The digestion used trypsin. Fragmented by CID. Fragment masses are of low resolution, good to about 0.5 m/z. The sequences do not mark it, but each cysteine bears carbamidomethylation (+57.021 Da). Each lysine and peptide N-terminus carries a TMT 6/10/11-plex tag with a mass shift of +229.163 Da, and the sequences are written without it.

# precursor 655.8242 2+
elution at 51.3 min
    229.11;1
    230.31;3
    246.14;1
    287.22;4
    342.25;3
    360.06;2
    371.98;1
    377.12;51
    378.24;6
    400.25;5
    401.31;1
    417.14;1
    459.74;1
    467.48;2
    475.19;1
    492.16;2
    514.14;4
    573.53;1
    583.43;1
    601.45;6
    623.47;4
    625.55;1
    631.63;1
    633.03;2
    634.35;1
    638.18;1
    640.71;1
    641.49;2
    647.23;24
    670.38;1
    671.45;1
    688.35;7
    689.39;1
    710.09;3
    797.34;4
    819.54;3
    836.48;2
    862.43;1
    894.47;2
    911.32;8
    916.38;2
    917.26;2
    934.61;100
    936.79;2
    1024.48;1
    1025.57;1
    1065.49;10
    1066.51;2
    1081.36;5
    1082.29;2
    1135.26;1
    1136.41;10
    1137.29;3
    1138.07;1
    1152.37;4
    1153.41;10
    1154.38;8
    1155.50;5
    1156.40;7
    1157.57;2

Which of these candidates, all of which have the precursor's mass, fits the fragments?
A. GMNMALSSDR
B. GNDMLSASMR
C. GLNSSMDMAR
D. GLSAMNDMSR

Chosen: C (GLNSSMDMAR).

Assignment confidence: high
Ions assigned: 287.22 = b1, 360.06 = y3-NH3, 377.12 = y3, 378.24 = y3 iso1, 400.25 = b2, 401.31 = b2 iso1, 492.16 = y4, 514.14 = b3, 601.45 = b4, 688.35 = b5, 689.39 = b5 iso1, 710.09 = y6, 797.34 = y7, 819.54 = b6, 911.32 = y8, 934.61 = b7, 1065.49 = b8, 1066.51 = b8 iso1, 1136.41 = b9, 1137.29 = b9 iso1